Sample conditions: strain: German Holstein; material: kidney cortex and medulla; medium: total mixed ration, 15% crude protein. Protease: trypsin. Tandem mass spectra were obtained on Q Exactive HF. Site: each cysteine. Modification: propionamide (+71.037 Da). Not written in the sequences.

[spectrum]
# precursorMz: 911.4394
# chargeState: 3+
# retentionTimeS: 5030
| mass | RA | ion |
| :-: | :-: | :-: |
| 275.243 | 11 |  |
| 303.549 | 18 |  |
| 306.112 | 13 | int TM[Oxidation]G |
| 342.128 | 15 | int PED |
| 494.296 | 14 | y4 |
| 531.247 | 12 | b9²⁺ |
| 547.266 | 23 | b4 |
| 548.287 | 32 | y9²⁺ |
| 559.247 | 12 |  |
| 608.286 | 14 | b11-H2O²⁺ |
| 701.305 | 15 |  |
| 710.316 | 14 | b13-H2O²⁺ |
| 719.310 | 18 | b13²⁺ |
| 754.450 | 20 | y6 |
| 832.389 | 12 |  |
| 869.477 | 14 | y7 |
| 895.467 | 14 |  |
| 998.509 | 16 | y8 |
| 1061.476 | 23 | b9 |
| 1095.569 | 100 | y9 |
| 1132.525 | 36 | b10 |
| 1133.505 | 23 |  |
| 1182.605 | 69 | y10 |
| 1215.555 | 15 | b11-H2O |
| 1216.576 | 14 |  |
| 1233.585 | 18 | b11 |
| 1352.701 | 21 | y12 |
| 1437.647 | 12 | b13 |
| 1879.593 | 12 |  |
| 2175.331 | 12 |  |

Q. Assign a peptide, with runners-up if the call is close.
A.
1. VYFHPMTNAATM[Oxidation]GLSPEDFLTFVK [confident]

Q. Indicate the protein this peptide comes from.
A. Prolyl-tRNA synthetase associated domain-containing protein 1 (PRORSD1, A1A4Q2), residues 134 to 157.

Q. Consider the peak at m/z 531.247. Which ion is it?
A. Peak m/z 531.247 -> b9²⁺: the first 9 residues (VYFHPMTNA), charge 2+.

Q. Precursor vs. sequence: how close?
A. The calculated m/z is 911.4415, so the error is -2.3 ppm.

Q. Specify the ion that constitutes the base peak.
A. The identity of the m/z 1095.569 peak is y9: the last 9 residues (PEDFLTFVK), charge 1+.